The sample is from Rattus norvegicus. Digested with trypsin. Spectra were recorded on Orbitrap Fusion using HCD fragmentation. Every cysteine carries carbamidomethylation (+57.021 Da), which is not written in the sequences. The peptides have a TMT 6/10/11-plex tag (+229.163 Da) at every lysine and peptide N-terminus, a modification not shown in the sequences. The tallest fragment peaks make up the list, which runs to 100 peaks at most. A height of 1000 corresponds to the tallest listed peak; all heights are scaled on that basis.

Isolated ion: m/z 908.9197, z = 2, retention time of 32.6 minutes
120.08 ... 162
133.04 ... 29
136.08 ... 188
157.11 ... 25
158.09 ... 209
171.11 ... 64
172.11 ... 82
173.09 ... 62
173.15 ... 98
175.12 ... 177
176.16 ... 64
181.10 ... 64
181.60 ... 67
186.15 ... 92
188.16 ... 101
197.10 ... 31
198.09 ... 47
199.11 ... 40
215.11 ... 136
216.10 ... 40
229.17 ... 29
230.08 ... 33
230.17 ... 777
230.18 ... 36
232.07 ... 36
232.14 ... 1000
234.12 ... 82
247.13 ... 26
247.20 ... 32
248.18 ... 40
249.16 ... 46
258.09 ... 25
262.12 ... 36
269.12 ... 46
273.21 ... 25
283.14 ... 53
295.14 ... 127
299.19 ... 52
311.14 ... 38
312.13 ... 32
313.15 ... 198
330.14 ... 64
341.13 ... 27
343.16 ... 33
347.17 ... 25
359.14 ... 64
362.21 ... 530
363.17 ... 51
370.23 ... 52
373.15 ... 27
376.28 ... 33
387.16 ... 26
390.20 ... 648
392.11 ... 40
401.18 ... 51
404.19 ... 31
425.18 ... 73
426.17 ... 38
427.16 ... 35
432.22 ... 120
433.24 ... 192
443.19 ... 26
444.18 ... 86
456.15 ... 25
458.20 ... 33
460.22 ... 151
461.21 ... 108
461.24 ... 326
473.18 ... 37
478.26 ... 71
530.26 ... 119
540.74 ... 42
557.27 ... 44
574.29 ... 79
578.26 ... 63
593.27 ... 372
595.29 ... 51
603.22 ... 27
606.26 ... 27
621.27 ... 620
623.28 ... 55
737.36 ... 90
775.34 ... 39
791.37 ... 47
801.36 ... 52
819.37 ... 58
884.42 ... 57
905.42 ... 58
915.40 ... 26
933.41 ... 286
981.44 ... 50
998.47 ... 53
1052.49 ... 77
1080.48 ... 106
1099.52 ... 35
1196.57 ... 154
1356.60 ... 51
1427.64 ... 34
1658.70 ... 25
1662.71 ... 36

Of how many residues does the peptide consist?
14 residues long.

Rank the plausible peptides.
CACPTNFYLGGDGR [0.99]

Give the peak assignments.
120.08 [imm(F)] | 133.04 [imm(C(cam))] | 136.08 [imm(Y)] | 157.11 [y1-H2O] | 158.09 [y1-NH3] | 171.11 [internal-LG] | 175.12 [y1] | 181.10 [internal-PT-H2O] | 198.09 [internal-TN-H2O] | 199.11 [internal-PT] | 215.11 [y2-NH3] | 216.10 [internal-TN] | 230.08 [internal-GGD] | 230.17 [whole tag] | 232.07 [internal-AC] | 232.14 [y2] | 234.12 [internal-NF-CO] | 258.09 [internal-CP] | 262.12 [internal-NF] | 283.14 [internal-FY-CO] | 295.14 [internal-PTN-H2O] | 311.14 [internal-FY] | 313.15 [internal-PTN] | 330.14 [y3-NH3] | 341.13 [internal-CPT-H2O] | 343.16 [internal-LGGD] | 347.17 [y3] | 359.14 [internal-CPT] | 362.21 [a1] | 363.17 [internal-TNF] | 387.16 [y4-NH3] | 390.20 [b1] | 404.19 [y4] | 425.18 [internal-NFY] | 433.24 [a2] | 444.18 [y5-NH3] | 460.22 [internal-PTNF] | 461.21 [y5] | 461.24 [b2] | 473.18 [internal-CPTN] | 557.27 [y6-NH3] | 574.29 [y6] | 593.27 [a3] | 621.27 [b3] | 623.28 [internal-PTNFY] | 737.36 [y7] | 791.37 [a5] | 801.36 [b5-H2O] | 819.37 [b5] | 884.42 [y8] | 905.42 [a6] | 915.40 [b6-H2O] | 933.41 [b6] | 981.44 [y9-NH3] | 998.47 [y9] | 1052.49 [a7] | 1080.48 [b7] | 1099.52 [y10] | 1196.57 [y11] | 1356.60 [y12] | 1427.64 [y13]

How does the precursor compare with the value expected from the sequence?
Theoretical m/z 908.9190; mass error +0.7 ppm.

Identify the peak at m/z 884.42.
m/z: 884.42 | Ion: y8 | Description: the last 8 residues (FYLGGDGR), charge 1+